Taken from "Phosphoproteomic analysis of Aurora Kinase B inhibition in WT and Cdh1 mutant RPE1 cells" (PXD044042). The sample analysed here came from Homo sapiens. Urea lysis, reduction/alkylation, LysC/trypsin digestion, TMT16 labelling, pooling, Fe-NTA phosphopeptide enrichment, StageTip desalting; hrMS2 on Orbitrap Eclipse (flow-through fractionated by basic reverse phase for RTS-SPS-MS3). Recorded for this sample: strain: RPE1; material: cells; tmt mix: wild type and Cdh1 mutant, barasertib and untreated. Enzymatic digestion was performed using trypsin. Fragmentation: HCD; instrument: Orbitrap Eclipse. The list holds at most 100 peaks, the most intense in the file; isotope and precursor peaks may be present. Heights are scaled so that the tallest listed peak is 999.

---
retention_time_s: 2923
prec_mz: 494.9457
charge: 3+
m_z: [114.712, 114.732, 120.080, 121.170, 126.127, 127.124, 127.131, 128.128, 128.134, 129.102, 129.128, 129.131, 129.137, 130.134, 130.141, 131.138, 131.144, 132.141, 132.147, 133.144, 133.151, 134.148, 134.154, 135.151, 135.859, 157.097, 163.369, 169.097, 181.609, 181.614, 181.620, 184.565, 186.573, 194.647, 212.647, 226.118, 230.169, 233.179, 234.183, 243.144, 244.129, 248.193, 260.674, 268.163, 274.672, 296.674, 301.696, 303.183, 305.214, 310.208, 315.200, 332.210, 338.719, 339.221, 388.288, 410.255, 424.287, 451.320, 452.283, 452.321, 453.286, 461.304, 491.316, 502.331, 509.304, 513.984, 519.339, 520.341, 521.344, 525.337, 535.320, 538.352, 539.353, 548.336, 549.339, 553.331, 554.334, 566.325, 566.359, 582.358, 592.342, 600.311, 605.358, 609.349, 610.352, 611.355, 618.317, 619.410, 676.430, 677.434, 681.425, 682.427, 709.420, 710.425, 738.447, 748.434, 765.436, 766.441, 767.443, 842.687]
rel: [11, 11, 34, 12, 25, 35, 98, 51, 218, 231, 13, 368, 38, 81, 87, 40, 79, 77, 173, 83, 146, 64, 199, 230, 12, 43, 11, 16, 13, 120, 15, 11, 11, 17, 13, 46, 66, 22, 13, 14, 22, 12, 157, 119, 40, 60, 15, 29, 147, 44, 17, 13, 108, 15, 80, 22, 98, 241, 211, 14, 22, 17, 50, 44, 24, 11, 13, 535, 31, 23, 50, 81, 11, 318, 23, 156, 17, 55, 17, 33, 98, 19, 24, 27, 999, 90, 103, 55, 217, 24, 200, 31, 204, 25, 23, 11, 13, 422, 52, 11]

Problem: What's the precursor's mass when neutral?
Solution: By the relation M = (m/z − 1.00728) × 3, M is 1481.815 Da.

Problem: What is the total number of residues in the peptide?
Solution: Peptide length = 8 residues.

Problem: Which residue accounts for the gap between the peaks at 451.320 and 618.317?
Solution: Difference 166.997, in line with serine (S) with phosphorylation (residue mass 166.998).

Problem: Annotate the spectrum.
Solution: y1 451.32, y2 618.32, b1 452.28, b2 553.33, b3 610.35, b4 709.42, b5 766.44, y2-98 520.34, y2-18 600.31, y2-98^2+ 260.67, y3-98 619.41, y3-98^2+ 310.21, y4-98 676.43, y4-98^2+ 338.72, b2-18 535.32, b3-18 592.34, b5-18 748.43, a1 424.29, a2 525.34, a3 582.36, a4 681.43, a5 738.45, internal-GV-28 129.10, internal-GV 157.10, immonium F 120.08, whole tag 305.21, tag reporter 126.13, tag reporter 127.12, tag reporter 127.13, tag reporter 128.13, tag reporter 128.13, tag reporter 129.13, tag reporter 129.13, tag reporter 129.14, tag reporter 130.13, tag reporter 130.14, tag reporter 131.14, tag reporter 131.14, tag reporter 132.14, tag reporter 132.15, tag reporter 133.14, tag reporter 133.15, tag reporter 134.15, tag reporter 134.15, tag reporter 135.15, y4-98^2+ isotope 339.22, y1 isotope 452.32, b1 isotope 453.29, y2-98 isotope 521.34, b2 isotope 554.33, b3 isotope 611.36, y4-98 isotope 677.43, a4 isotope 682.43, b4 isotope 710.43, b5 isotope 767.44

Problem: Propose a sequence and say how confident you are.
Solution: [TMTpro]-FTGVGVS[Phospho]K[TMTpro]
Assignment confidence: secure

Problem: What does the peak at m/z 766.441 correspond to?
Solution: mz=766.441; ion=b5; description=the first 5 residues (FTGVG), charge 1+

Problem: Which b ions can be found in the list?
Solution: b1, b2, b3, b4 and b5.

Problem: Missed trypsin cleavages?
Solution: Zero.

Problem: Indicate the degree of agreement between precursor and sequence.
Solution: Taking 494.9453 as the calculated m/z, the error equals +0.8 ppm.